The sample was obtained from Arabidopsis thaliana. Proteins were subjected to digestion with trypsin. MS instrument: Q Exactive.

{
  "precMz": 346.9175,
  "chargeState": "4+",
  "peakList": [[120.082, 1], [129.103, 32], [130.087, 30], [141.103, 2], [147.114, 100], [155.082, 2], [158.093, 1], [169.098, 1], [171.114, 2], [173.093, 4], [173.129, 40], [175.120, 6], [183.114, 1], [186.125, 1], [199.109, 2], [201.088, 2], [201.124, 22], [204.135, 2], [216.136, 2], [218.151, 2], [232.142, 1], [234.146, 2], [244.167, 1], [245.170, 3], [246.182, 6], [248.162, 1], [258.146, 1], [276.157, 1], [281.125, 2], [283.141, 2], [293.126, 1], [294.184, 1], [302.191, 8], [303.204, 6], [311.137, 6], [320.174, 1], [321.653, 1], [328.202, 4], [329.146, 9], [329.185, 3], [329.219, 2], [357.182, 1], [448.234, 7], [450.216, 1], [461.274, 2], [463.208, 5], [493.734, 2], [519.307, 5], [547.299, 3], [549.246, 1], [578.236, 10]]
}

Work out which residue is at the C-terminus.
The residue is lysine (K).

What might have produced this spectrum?
TPAESGEHDEGKK (prob. 90%)

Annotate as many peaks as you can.
y1	147.114
y1-H2O	129.103
y1-NH3	130.087
a2	171.114
y4	461.274
y9++	493.734
b2	199.109
y10-H2O++	549.246
y12++++	321.653
y8++	450.216
y6++	357.182